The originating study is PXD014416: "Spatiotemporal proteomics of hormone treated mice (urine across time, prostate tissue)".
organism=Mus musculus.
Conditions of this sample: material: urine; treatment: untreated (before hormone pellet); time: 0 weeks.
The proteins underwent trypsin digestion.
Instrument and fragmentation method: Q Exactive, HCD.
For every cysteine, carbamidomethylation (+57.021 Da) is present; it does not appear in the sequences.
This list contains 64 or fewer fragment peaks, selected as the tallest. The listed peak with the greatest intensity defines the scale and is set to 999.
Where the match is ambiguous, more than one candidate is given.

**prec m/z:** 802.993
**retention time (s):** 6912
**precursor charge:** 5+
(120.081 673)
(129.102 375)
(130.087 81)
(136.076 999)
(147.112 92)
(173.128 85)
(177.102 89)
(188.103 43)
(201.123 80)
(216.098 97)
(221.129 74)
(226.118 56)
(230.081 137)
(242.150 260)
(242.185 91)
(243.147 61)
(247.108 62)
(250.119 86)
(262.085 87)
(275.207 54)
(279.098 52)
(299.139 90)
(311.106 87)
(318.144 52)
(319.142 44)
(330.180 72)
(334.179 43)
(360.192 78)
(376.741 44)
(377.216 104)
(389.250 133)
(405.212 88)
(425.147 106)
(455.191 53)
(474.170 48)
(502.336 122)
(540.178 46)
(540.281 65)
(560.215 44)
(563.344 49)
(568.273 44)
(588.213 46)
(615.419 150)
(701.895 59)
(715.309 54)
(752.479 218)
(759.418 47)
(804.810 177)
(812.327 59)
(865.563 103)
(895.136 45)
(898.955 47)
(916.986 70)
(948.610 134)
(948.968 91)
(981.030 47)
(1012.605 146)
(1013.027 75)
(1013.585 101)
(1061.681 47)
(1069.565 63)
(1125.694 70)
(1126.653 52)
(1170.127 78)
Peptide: AGIYYM(ox)NYDGFNTFSILKTDYDNYIM(ox)IHLINKK
Reliability: 0.99
Other contenders: nothing close
Modified residues: oxidation on M6 and oxidation on M26 | Molecular formula: C185H272N42O54S2 | Explained intensity: 77% | Bonds covered: 18 of 32 | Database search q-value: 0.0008 | From protein: Major urinary protein 3 (Mup3, P04939) | Organism: Mus musculus | Neutral mass: 4009.929 Da | Order not shown by the fragments: A1-I3, N7-I16, T19-Y21, N23-Y24
Peak labels:
m/z 120.08: F immonium
m/z 129.10: y1-H2O
m/z 130.09: y1-NH3
m/z 136.08: Y immonium
m/z 147.11: y1
m/z 173.13: int. SI-CO
m/z 188.10: int. NT-CO
m/z 201.12: int. SI
m/z 216.10: int. NT
m/z 242.15: b3
m/z 242.19: int. LK
m/z 243.15: int. NK
m/z 262.09: int. M(ox)N
m/z 275.21: y2
m/z 279.10: int. YD
m/z 311.11: int. YM(ox)
m/z 319.14: int. GFN
m/z 376.74: y6²⁺
m/z 377.22: a4
m/z 389.25: y3
m/z 405.21: b4
m/z 425.15: int. YM(ox)N
m/z 474.17: int. YYM(ox)
m/z 502.34: y4
m/z 540.18: int. M(ox)NYD
m/z 540.28: a5
m/z 563.34: y9²⁺
m/z 568.27: b5
m/z 588.21: int. YYM(ox)N
m/z 615.42: y5
m/z 701.90: y11²⁺
m/z 715.31: b6
m/z 752.48: y6
m/z 759.42: y12²⁺
m/z 812.33: b7-NH3
m/z 865.56: y7
m/z 948.97: y15²⁺
m/z 981.03: y16-CH4SO²⁺
m/z 1012.61: y8
m/z 1013.03: y16²⁺
m/z 1061.68: y9-CH4SO
m/z 1069.57: y17²⁺
m/z 1125.69: y9